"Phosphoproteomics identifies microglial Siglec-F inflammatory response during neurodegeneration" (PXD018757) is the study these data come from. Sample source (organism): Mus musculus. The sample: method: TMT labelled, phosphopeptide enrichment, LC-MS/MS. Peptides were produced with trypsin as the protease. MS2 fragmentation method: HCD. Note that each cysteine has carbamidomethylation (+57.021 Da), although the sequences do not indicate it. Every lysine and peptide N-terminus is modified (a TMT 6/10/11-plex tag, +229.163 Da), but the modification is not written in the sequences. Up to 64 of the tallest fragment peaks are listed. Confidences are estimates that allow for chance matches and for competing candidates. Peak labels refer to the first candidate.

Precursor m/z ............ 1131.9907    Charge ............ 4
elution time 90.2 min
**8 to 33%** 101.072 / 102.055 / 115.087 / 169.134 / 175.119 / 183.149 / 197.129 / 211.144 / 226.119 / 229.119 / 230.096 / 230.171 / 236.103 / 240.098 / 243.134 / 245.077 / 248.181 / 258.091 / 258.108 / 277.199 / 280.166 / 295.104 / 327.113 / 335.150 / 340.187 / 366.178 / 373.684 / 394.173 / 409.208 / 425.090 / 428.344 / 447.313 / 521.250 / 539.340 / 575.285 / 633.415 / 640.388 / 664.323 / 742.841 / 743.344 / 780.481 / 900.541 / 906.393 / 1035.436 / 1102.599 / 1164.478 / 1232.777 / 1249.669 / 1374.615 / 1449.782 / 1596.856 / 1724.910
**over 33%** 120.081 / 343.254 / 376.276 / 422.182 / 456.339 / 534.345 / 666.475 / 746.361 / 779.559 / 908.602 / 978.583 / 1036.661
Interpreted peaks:
175.119,y1
335.150,y2
422.182,y3
521.250,y4
746.361,y6
373.684,y6++
906.393,y7
1035.436,y8
1164.478,y9
1374.615,y11
343.254,b1
456.339,b2
666.475,b4
779.559,b5
908.602,b6
1036.661,b7
1232.777,b9
428.344,a2
169.134,PV-CO internal
183.149,IP-CO internal
197.129,PV internal
211.144,IP internal
226.119,QP internal
230.096,PC-CO internal
240.098,EQ-H2O internal
243.134,LE internal
245.077,ED internal
258.091,PC internal
258.108,EQ internal
340.187,PLE internal
425.090,PCS[+79.9663] internal
101.072,Q immonium
102.055,E immonium
120.081,F immonium
230.171,tag ion
Proposed peptide: LIPLLEQPVT[+79.9663]EDDSEEEFFDAPCS[+79.9663]PLEECPQVSCR
Certainty: 40%
Close rivals: LIPLLEQPVTEDDS[+79.9663]EEEFFDAPCS[+79.9663]PLEECPQVSCR, probability 40%; LIPLLEQPVT[+79.9663]EDDS[+79.9663]EEEFFDAPCSPLEECPQVSCR, probability 10%
Positional isomers that this scan does not fully resolve.
From protein: Intermembrane lipid transfer protein VPS13A (Vps13a, Q5H8C4); Protein's organism: Mus musculus